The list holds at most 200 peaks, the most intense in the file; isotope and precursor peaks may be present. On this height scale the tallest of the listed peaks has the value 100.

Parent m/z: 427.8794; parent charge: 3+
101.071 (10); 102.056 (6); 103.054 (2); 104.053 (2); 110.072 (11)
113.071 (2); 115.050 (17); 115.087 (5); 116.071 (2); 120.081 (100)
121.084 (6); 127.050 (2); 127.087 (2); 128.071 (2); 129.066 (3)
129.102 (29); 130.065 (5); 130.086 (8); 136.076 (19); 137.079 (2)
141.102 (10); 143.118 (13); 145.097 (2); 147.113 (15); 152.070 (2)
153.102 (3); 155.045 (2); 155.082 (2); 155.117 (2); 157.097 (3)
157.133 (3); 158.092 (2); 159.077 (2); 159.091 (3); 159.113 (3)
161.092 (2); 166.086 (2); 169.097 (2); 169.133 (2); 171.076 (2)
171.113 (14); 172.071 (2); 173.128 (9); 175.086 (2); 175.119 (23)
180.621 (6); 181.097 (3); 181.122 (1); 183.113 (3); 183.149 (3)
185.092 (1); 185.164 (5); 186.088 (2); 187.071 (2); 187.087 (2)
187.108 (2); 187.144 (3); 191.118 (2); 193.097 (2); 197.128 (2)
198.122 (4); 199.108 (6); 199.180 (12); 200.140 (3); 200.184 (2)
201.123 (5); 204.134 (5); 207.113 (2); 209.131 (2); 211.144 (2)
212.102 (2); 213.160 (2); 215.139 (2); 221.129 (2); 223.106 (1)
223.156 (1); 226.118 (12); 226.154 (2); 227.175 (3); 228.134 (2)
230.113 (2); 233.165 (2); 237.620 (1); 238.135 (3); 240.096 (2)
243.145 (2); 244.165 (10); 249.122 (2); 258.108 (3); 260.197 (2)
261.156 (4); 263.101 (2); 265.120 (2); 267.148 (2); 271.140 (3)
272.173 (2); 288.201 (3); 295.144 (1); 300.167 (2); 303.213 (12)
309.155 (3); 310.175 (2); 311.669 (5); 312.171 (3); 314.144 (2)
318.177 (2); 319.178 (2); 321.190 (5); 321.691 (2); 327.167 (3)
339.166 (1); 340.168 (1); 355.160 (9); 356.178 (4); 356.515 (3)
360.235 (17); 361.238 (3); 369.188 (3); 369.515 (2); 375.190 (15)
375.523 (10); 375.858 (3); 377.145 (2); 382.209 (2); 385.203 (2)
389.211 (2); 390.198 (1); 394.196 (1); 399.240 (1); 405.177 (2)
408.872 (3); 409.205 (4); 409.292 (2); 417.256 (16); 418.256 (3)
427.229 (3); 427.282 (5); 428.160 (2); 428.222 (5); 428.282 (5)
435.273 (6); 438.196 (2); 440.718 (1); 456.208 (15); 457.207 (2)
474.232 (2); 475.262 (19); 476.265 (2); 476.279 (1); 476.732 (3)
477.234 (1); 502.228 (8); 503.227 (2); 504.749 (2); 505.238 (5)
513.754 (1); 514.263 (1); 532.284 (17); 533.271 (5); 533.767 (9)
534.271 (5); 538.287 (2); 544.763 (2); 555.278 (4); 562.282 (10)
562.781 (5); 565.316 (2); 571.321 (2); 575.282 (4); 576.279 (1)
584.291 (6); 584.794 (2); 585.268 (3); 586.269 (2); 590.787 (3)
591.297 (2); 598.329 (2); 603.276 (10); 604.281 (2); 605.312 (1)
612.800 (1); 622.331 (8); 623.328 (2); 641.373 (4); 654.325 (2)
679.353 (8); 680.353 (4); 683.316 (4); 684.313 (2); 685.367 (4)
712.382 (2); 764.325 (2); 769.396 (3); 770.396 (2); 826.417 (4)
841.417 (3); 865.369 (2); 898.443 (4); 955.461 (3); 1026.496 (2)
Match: TPQEFFDK(gg)R
Reliability: 99%
Precursor error: +1.1 ppm | Share of listed intensity explained: 32% | Cleavages seen: 8 of 8 | Precursor neutral mass: 1280.616 Da | Residues the ladder does not order: none
Ions assigned: 101.071 is Q immonium, 102.056 is E immonium, 120.081 is F immonium, 121.084 is F immonium iso1, 158.092 is y1-NH3, 171.113 is a2, 175.119 is y1, 181.097 is b2-H2O, 199.108 is b2, 209.131 is y2 2+, 309.155 is b3-H2O, 327.167 is b3, 355.160 is PQE internal, 394.196 is y8 3+, 405.177 is QEF internal, 417.256 is y2, 418.256 is y2 iso1, 438.196 is b4-H2O, 456.208 is b4, 457.207 is b4 iso1, 502.228 is PQEF internal, 505.238 is FDK(gg) internal, 532.284 is y3, 575.282 is a5, 585.268 is b5-H2O, 586.269 is b5-H2O iso1, 590.787 is y8 2+, 603.276 is b5, 604.281 is b5 iso1, 679.353 is y4, 680.353 is y4 iso1, 764.325 is PQEFFD internal, 826.417 is y5, 865.369 is b7, 955.461 is y6

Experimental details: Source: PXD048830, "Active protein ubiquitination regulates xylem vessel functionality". Species of origin: Arabidopsis thaliana. Sample details: material: seedling; treatment: dexamethasone (DEX); dose: 10 uM; time: 6 h; medium: Murashige and Skoog medium; extract: ubiquitin remnant (K-ε-GG) peptide immunoprecipitation. Digestion protease: trypsin. The measurements used Q Exactive Plus as the mass spectrometer and HCD for fragmentation.